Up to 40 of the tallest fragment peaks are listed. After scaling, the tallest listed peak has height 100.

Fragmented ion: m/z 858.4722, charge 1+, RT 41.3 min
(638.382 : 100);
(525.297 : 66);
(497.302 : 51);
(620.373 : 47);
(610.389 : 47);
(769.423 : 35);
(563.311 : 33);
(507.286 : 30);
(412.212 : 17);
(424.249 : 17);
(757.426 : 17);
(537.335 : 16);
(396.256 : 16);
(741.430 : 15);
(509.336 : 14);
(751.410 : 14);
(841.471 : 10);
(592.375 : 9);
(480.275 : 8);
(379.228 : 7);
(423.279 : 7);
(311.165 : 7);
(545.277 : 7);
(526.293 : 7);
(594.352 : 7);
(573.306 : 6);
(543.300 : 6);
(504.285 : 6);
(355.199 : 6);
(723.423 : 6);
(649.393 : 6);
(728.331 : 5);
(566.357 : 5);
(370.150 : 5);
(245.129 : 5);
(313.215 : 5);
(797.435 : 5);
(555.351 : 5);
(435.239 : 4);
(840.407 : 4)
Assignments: 245.129 -> internal LM, 311.165 -> internal PVGG, 355.199 -> b4, 412.212 -> b5, 424.249 -> internal PVGGL, 497.302 -> a6, 504.285 -> y5, 507.286 -> b6-H2O, 525.297 -> b6, 526.293 -> b6+i, 537.335 -> internal PVGGLL, 610.389 -> a7, 620.373 -> b7-H2O, 638.382 -> b7, 741.430 -> a8, 751.410 -> b8-H2O, 757.426 -> y8, 769.423 -> b8, 841.471 -> parent-NH3
Candidates, best first:
- TPVGGLLMA (99%)
Mods: none
Calculated mass: 857.4681 Da
Share of listed intensity explained: 75%
Bonds covered: 6 of 8
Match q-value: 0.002
From protein: Complex I assembly factor TIMMDC1, mitochondrial (TIMMDC1, Q9NPL8)
Location: 200-208
Taxon: Homo sapiens

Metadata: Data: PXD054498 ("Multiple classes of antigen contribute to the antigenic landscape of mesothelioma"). Sample organism: Homo sapiens. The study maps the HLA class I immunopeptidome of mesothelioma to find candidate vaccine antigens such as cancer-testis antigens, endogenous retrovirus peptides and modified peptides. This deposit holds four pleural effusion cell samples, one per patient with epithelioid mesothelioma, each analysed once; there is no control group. The sample: material: pleural effusion cells; clinical group: epithelioid malignant pleural mesothelioma; extract: HLA class I peptides (W6/32 immunoprecipitation). There was no protease digestion in this experiment. Source instrument: Bruker Daltonics timsTOF series.